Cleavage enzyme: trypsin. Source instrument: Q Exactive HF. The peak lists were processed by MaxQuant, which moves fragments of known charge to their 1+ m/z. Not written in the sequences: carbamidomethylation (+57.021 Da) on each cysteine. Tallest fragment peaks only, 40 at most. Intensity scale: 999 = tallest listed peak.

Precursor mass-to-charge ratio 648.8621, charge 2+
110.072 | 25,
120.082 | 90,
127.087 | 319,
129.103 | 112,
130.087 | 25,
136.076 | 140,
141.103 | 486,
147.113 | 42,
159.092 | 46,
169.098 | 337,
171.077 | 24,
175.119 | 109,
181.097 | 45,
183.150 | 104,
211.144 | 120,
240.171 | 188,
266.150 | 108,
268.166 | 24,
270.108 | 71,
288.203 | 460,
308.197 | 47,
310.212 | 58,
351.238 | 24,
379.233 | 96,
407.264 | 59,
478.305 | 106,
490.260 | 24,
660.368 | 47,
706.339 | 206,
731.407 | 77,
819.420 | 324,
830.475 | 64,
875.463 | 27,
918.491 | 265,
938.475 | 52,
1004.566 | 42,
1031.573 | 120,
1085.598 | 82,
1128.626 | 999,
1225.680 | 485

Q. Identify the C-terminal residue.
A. Arginine, R.

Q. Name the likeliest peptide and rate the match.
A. APPLVISESDLR
Probability correct: 0.99

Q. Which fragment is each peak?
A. a2 141.103, b2 169.098, y1 175.119, int. PL-CO 183.150, int. PL 211.144, b3 266.150, y2 288.203, int. PPL 308.197, int. PLV 310.212, a4 351.238, b4 379.233, int. PPLV 407.264, b5 478.305, y4 490.260, y6 706.339, y7 819.420, y8 918.491, y9 1031.573, y10 1128.626, y11 1225.680

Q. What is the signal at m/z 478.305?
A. That peak, m/z 478.305, is b5: the first 5 residues (APPLV), charge 1+.

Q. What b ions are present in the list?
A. b2, b3, b4 and b5.